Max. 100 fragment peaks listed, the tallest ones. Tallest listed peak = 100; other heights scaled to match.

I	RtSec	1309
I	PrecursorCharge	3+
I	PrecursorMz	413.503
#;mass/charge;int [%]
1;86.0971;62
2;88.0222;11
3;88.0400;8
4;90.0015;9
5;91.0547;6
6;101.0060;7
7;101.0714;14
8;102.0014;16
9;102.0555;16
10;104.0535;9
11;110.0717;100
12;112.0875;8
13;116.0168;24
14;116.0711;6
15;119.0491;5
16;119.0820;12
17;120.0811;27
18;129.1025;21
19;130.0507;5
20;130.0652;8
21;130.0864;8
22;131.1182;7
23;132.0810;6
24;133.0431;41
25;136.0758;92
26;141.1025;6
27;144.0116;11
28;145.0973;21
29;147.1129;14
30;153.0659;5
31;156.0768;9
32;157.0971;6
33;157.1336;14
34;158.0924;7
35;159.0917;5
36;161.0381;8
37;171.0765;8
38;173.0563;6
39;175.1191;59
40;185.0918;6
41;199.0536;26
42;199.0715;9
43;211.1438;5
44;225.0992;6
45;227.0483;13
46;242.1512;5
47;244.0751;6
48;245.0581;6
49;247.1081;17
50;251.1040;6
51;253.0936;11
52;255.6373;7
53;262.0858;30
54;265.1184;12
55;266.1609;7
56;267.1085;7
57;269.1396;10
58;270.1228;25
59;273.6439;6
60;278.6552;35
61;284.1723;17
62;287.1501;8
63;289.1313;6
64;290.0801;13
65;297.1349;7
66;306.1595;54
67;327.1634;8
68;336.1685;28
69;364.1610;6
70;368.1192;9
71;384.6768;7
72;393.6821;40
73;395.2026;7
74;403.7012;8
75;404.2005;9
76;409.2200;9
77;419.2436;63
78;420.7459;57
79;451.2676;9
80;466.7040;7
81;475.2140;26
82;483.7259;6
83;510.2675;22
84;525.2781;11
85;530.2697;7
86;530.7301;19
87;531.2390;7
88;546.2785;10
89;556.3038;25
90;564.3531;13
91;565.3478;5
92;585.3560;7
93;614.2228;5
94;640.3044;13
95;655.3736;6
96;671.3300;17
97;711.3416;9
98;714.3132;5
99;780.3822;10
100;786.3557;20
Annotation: 86.0971 L/I immonium | 88.0400 D immonium | 102.0555 E immonium | 104.0535 M immonium | 110.0717 H immonium | 112.0875 R-NH3 immonium | 133.0431 a1 | 136.0758 Y immonium | 158.0924 y1-NH3 | 175.1191 y1 | 225.0992 internal-DH-CO | 253.0936 internal-DH | 262.0858 a2 | 278.6552 y4²⁺ | 289.1313 y2-NH3 | 290.0801 b2 | 306.1595 y2 | 327.1634 y5-H2O²⁺ | 336.1685 y5²⁺ | 368.1192 internal-DDH | 384.6768 y6-H2O²⁺ | 393.6821 y6²⁺ | 419.2436 y3 | 466.7040 y7-NH3²⁺ | 475.2140 y7²⁺ | 530.7301 y8-H2O²⁺ | 556.3038 y4 | 671.3300 y5 | 786.3557 y6
Peptide call: C[Carbamidomethyl]EYDDHIMR, probability 99%
Mods: carbamidomethylation on C1 | Calculated monoisotopic mass: 1237.4856 Da | Bonds covered: 7 of 8 | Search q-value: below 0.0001 | Order taken from the database: C1-E2

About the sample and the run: Proteins were proteolysed with trypsin. MS/MS fragmentation: HCD.